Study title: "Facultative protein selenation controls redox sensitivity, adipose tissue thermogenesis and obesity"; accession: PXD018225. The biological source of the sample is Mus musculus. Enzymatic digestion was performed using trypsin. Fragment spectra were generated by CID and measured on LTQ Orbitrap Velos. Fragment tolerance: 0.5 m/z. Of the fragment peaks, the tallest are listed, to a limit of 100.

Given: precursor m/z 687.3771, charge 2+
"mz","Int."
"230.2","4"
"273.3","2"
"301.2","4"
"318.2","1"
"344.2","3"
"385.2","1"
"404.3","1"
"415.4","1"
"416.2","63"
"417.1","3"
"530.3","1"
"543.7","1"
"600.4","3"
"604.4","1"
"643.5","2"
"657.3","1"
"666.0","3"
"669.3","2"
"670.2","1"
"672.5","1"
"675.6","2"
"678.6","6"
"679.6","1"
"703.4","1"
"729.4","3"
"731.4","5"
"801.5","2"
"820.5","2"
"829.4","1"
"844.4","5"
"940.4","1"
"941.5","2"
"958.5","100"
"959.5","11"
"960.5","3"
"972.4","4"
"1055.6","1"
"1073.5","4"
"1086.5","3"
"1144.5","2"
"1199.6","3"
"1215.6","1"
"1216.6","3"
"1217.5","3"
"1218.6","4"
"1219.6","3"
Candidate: (tmt)-ADPSMLQNLR
Est. probability: 99%
Calculated mass: 1372.7336 Da | Matched intensity: 74% | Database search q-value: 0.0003 | Protein match: Coiled-coil domain-containing protein 93 (Ccdc93, Q7TQK5) | Protein positions: 378-387 | Organism: Mus musculus | Precursor neutral mass: 1372.740 Da | Residues whose order the peaks leave open: P3-S4, L6-Q7
Fragment annotation: 273.3 a1; 301.2 b1; 416.2 b2; 417.1 b2 13C; 600.4 b4; 643.5 y5; 731.4 b5; 958.5 y8; 959.5 y8 13C; 972.4 b7; 1073.5 y9; 1086.5 b8; 1199.6 b9